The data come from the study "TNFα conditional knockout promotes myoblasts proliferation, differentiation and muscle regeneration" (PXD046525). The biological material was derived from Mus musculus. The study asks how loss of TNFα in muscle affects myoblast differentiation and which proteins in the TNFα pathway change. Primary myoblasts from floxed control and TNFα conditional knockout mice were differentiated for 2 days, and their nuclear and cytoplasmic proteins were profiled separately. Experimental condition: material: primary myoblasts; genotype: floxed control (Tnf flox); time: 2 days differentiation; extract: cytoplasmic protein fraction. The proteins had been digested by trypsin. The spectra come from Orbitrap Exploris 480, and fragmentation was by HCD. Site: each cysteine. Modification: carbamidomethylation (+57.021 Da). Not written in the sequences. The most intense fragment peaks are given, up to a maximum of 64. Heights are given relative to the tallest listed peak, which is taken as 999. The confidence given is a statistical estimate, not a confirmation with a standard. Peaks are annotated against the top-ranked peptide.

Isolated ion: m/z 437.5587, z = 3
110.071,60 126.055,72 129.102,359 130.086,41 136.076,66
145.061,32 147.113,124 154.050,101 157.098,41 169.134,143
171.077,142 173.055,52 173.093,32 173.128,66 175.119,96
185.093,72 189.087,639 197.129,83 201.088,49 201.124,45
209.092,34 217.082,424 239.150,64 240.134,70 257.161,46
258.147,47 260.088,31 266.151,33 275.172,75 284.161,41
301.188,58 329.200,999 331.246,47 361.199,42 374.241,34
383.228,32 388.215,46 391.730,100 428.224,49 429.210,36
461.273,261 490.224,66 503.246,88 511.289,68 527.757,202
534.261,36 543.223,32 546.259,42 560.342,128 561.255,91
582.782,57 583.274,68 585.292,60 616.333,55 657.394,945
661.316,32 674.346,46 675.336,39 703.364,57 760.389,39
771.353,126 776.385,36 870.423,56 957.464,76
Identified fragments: {"110.07": "Imm-H", "175.12": "y1", "239.15": "b2-H2O", "240.13": "b2-NH3", "257.16": "b2", "361.20": "y2", "527.76": "y9++", "582.78": "y10-H2O++", "583.27": "y10-NH3++", "585.29": "y4", "771.35": "y6", "870.42": "y7", "957.46": "y8"}
Interpretation: KQPSVGESHWR
Match confidence: fairly high
Modified residues: none | Formula: C57H87N19O17 | Monoisotopic mass: 1309.6527 Da | Mass error: +1.2 ppm | Backbone bonds with an ion: 7 of 10 | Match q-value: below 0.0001 | Organism: Mus musculus